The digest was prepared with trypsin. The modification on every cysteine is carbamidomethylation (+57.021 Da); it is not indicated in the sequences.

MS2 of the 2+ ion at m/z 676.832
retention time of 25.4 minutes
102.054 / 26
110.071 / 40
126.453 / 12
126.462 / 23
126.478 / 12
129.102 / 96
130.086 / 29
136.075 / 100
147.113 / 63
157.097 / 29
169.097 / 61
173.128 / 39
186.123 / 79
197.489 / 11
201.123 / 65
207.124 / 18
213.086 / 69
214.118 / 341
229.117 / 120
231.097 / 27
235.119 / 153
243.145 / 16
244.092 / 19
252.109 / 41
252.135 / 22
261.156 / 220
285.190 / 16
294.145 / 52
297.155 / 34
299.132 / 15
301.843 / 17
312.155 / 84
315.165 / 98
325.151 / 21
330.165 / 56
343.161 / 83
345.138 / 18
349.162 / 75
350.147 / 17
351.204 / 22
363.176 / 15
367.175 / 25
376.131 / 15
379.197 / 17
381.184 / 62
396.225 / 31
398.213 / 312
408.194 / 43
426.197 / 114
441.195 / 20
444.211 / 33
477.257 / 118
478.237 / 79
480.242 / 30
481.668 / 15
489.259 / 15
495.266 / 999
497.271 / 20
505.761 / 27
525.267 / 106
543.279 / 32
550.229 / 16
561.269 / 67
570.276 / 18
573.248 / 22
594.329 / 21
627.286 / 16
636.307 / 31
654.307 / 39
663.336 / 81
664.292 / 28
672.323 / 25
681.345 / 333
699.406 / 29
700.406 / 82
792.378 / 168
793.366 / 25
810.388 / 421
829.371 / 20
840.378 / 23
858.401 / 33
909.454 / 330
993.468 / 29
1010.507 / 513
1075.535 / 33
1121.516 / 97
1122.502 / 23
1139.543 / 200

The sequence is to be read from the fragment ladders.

For precursor m/z 676.832 and charge 2+: neutral mass 1351.649 Da.

Reading the y ions from the C-terminus, with water plus a proton (19.018) as the start:
y1 147.113: +128.095 = K
y2 261.156: +114.043 = N
y3 398.213: +137.057 = H
y4 495.266: +97.053 = P
y5 681.345: +186.079 = W
y6 810.388: +129.043 = E
y7 909.454: +99.066 = V
y8 1010.507: +101.053 = T
y9 1139.543: +129.036 = E
Subtract the last y ion from the whole peptide (MH+): 213.11 = a gap consistent with G + R, or N + V

Reading the b ions from the N-terminus, with a proton (1.007) as the start:
b ion 214.118: +213.111 = a gap consistent with G + R, or N + V
b ion 343.161: +129.043 = E
b ion 444.211: +101.050 = T
b ion 543.279: +99.068 = V
b ion 672.323: +129.044 = E
b ion 858.401: +186.078 = W

Sequence with mass gaps: <gap 213.111>ETVEWPHNK.

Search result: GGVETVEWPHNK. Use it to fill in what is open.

GGV accounts for the 213.111 gap (calc. 213.111).
The whole peptide comes to 1351.652 Da, against 1351.649 measured.

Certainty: 99%
Peaks accounted for: 102.054 is immonium E; 110.071 is immonium H; 129.102 is y1-H2O; 130.086 is y1-NH3; 147.113 is y1; 157.097 is int. GV; 173.128 is int. TV-CO; 186.123 is a3; 201.123 is int. TV; 207.124 is int. PH-CO; 213.086 is int. ET-H2O; 214.118 is b3; 229.117 is int. VE; 231.097 is int. ET; 235.119 is int. PH; 243.145 is y2-H2O; 252.109 is int. HN; 261.156 is y2; 312.155 is int. VET-H2O; 315.165 is a4; 325.151 is b4-H2O; 330.165 is int. VET; 343.161 is b4; 349.162 is int. PHN; 381.184 is y3-NH3; 398.213 is y3; 426.197 is b5-H2O; 444.211 is b5; 477.257 is y4-H2O; 478.237 is y4-NH3; 495.266 is y4; 505.761 is y8 2+; 525.267 is b6-H2O; 543.279 is b6; 561.269 is y9-H2O 2+; 570.276 is y9 2+; 654.307 is b7-H2O; 672.323 is b7; 681.345 is y5; 792.378 is y6-H2O; 793.366 is y6-NH3; 810.388 is y6; 840.378 is b8-H2O; 858.401 is b8; 909.454 is y7; 993.468 is y8-NH3; 1010.507 is y8; 1122.502 is y9-NH3; 1139.543 is y9